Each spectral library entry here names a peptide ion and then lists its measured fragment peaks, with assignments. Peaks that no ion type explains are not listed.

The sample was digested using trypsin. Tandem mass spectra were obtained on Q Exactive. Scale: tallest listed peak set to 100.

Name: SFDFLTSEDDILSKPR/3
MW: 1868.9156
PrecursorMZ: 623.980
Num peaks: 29
120.081 46 imm(F)
171.077 5 internal TS-H2O
173.128 8 internal LS-CO
175.120 6 y(1)
187.144 6 internal LT-CO
189.087 9 internal TS
197.129 6 internal LT-H2O
201.123 12 internal LS
207.113 100 a(2)
215.139 10 internal LT
217.080 9 internal SE
229.118 6 internal DI
233.165 10 internal FL-CO
235.108 50 b(2)
261.159 5 internal FL
263.103 27 internal FD
272.172 19 y(2)
350.135 26 b(3)
400.268 8 y(3)
447.136 6 internal SEDD
487.299 28 y(4)
600.383 33 y(5)
630.826 5 y(11)²⁺
713.469 19 y(6)
828.494 13 y(7)
943.519 16 y(8)
1072.560 10 y(9)
1159.598 16 y(10)
1260.640 13 y(11)
Confidence: 0.99

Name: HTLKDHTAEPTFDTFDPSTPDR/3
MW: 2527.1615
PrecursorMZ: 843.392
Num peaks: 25
120.081 7 imm(F)
171.113 5 internal PT-CO
175.119 17 y(1)
181.097 4 internal PT-H2O
199.108 6 internal PT
217.081 5 internal DT
239.114 16 b(2)
364.151 3 internal TFD
370.172 4 y(3)-NH3
387.198 8 y(3)
461.205 8 internal PTFD
508.253 6 b(9)-H2O²⁺
517.258 4 b(9)²⁺
575.278 4 y(5)
654.322 4 y(6)-H2O
655.308 4 y(6)-NH3
672.331 100 y(6)
787.355 8 y(7)
934.431 6 y(8)
1015.495 6 b(9)-H2O
1033.506 9 b(9)
1035.480 7 y(9)
1150.499 7 y(10)
1297.582 4 y(11)
1495.679 5 y(13)
Confidence: 0.99

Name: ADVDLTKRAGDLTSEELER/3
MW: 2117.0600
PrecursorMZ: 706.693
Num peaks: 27
159.077 31 a(2)
175.119 77 y(1)
187.072 62 b(2)
187.108 46 internal DV-CO
201.123 29 internal DL-CO
215.103 34 internal DV
215.139 14 internal LT
229.118 14 internal DL
258.144 21 a(3)
286.139 21 b(3)
330.128 22 internal DVD
401.166 31 b(4)
417.246 32 y(3)
546.288 40 y(4)
675.331 21 y(5)
688.342 17 y(12)²⁺
752.393 28 y(13)²⁺
762.362 61 y(6)
802.915 78 y(14)²⁺
859.458 79 y(15)²⁺
863.410 44 y(7)
907.964 14 b(17)²⁺
908.464 21 y(16)-NH3²⁺
916.970 100 y(16)²⁺
966.505 31 y(17)²⁺
976.494 49 y(8)
1219.589 15 y(11)
Confidence: 0.99